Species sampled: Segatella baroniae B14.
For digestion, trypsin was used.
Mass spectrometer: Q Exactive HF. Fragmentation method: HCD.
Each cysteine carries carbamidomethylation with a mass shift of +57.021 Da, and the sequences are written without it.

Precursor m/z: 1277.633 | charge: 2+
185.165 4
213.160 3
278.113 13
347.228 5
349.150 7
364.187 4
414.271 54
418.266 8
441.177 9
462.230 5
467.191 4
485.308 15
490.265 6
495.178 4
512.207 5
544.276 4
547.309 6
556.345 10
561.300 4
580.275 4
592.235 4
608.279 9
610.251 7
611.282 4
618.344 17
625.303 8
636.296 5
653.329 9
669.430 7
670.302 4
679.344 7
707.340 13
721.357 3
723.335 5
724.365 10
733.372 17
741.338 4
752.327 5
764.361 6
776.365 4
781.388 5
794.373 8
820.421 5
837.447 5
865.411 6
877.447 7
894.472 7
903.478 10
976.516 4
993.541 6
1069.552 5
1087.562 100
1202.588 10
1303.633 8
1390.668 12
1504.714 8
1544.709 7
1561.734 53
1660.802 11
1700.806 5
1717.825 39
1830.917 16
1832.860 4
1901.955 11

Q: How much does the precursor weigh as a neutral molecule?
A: Result 2553.251 Da; calc: (m/z − 1.00728) × 2.

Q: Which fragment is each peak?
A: 347.228 y3; 418.266 y4; 547.309 y5; 618.344 y6; 733.372 y7; 903.478 y9; 1087.562 y11; 1202.588 y12; 1303.633 y13; 1390.668 y14; 1504.714 y15; 1561.734 y16; 1660.802 y17; 1717.825 y18; 1830.917 y19; 1901.955 y20; 213.160 b2; 490.265 b4; 653.329 b5; 724.365 b6; 837.447 b7; 894.472 b8; 993.541 b9; 1069.552 y11-18; 1544.709 y16-17; 1700.806 y18-17; 636.296 b5-17; 707.340 b6-17; 820.421 b7-17; 877.447 b8-17; 976.516 b9-17; 185.165 a2; 278.113 internal-YN; 349.150 internal-NYA; 441.177 internal-YNY

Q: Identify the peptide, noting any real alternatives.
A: LVYNYALGVGNSTDPSGIDAEASIK
Conf.: 99%

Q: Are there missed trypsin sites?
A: Missed cleavages: none.

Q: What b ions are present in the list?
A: b2, b4, b5, b6, b7, b8 and b9.

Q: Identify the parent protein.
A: Uncharacterized protein (PBR_0434, D8DUF4), residues 323 to 347.